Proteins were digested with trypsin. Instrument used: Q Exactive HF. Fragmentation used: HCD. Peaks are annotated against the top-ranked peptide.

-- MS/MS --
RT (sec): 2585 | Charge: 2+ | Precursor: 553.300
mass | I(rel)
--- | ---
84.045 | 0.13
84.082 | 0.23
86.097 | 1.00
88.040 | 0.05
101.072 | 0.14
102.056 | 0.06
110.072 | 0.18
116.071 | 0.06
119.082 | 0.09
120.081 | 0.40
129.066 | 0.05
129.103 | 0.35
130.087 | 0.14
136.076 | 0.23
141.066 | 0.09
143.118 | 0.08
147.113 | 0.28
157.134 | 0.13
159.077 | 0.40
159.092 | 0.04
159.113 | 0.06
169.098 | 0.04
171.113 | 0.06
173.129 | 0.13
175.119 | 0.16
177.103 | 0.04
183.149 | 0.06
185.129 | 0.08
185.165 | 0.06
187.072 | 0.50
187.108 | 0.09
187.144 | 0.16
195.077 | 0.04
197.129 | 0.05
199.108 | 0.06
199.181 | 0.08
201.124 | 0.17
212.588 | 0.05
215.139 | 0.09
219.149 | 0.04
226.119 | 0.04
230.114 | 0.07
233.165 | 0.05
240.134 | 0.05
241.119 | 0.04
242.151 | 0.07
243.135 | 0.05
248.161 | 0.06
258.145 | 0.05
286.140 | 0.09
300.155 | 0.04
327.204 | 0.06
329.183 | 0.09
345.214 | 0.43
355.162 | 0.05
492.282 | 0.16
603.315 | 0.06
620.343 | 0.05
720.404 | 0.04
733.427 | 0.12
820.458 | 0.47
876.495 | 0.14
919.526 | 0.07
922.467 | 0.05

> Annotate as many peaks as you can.
imm(Q-NH3) at 84.045, imm(K-NH3) at 84.082, imm(L/I) at 86.097, a1 at 88.040, imm(Q) at 101.072, imm(F) at 120.081, y1-H2O at 129.103, y1-NH3 at 130.087, internal AV-CO at 143.118, y1 at 147.113, a2 at 159.077, internal VS-CO at 159.113, internal VS-H2O at 169.098, internal AV at 171.113, internal SL-CO at 173.129, b2 at 187.072, internal VS at 187.108, internal PT at 199.108, internal SL at 201.124, internal LQ at 242.151, y2 at 248.161, a3 at 258.145, b3 at 286.140, y3-H2O at 327.204, internal SLQ at 329.183, y3 at 345.214, b4-H2O at 355.162, y4 at 492.282, y5-NH3 at 603.315, y5 at 620.343, y6 at 733.427, y7 at 820.458, y8 at 919.526

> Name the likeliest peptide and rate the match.
DAVSLQFPTK
Confidence: 99%
Close rivals: none